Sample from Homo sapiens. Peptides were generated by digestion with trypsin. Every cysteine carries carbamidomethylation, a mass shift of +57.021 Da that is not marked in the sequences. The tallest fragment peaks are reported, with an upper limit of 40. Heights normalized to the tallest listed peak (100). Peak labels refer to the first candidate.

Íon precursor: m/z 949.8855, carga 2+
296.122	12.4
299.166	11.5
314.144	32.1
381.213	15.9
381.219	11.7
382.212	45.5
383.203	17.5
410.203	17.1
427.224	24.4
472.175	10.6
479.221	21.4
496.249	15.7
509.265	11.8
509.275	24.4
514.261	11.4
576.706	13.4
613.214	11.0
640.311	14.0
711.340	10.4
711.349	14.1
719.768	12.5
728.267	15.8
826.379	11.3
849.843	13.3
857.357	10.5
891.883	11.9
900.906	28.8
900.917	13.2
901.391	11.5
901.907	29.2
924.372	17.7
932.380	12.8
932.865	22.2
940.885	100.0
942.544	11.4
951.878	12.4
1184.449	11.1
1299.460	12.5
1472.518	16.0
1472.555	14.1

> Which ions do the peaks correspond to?
314.144 -> b3, 381.213 -> y3, 410.203 -> b4-NH3, 427.224 -> b4, 496.249 -> b5-H2O, 509.275 -> y4, 514.261 -> b5, 640.311 -> y5, 711.349 -> y6, 728.267 -> y12-NH3^2+, 826.379 -> y7, 857.357 -> y14^2+, 900.906 -> precursor-H3PO4^2+, 924.372 -> y8-NH3, 940.885 -> precursor-H2O^2+, 1184.449 -> y9, 1472.555 -> y12

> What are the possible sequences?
{"QGQISSNY[Phospho]DDAMQFSK": "highly likely, 90%", "QGQISS[Phospho]NYDDAMQFSK": "less likely, 5%"}
These differ only in where the modification sits.

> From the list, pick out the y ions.
y3, y4, y5, y6, y7, y9, y12 and y14.

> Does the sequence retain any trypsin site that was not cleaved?
The peptide contains none.